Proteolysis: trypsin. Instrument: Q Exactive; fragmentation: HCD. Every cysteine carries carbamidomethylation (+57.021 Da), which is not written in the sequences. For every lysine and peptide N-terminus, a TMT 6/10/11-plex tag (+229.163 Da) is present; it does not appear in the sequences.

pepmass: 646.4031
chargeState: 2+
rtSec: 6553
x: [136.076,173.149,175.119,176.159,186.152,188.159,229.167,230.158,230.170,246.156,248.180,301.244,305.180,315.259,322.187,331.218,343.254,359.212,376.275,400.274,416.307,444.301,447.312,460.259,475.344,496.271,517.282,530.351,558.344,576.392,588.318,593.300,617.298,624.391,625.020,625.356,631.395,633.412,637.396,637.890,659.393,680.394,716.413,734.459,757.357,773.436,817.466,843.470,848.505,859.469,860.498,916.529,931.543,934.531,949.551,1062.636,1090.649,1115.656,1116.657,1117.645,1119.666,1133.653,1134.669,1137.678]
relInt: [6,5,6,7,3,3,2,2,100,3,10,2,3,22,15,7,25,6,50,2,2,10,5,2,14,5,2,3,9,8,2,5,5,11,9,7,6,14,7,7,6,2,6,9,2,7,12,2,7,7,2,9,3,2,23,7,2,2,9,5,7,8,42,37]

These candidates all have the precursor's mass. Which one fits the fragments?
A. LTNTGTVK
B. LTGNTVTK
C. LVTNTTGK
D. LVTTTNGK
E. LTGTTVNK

Best fit: A

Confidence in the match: very strong
Annotation: 230.17: tag ion | 376.28: y1 | 343.25: b1 | 949.55: y7 | 315.26: a1 | 633.41: y4 | 475.34: y2 | 817.47: b6 | 444.30: b2 | 916.53: b7 | 734.46: y5 | 558.34: b3 | 576.39: y3 | 848.51: y6 | 637.89: precursor-NH3²⁺ | 637.40: precursor-H2O²⁺ | 631.40: a4 | 716.41: b5 | 659.39: b4 | 530.35: a3 | 931.54: y7-H2O | 416.31: a2